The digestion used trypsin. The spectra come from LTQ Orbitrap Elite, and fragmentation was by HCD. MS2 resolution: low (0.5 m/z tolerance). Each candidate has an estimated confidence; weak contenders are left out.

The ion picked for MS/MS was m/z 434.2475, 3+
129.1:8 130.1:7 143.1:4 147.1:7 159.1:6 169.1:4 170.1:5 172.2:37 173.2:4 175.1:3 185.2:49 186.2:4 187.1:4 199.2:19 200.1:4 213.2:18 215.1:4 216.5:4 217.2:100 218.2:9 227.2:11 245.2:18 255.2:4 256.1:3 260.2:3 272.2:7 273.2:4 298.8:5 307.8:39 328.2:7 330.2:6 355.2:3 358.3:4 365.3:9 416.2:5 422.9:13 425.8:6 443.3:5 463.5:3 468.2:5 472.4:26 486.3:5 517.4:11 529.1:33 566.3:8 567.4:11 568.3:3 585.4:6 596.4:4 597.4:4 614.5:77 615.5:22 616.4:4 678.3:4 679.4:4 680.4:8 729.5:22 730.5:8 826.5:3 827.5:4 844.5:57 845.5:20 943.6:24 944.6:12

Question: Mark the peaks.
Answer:
* 147.1 = y1 +K
* 260.2 = y2 +I
* 517.4 = y4 +TR
* 614.5 = y5 +P
* 307.8 = y5++
* 729.5 = y6 +D
* 365.3 = y6++
* 844.5 = y7 +D
* 422.9 = y7++
* 943.6 = y8 +V
* 472.4 = y8++
* 529.1 = y9++ +I
* 585.4 = y10++ +I
* 245.2 = b2 +MI
* 358.3 = b3 +I
* 443.3 = b8++
* 129.1 = y1-H2O
* 596.4 = y5-H2O
* 597.4 = y5-NH3
* 826.5 = y7-H2O
* 227.2 = b2-H2O
* 217.2 = a2
* 615.5 = y5 13C
* 730.5 = y6 13C
* 845.5 = y7 13C
* 944.6 = y8 13C

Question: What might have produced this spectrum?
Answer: MIIVDDPTRIK
Estimated confidence: confident, 99%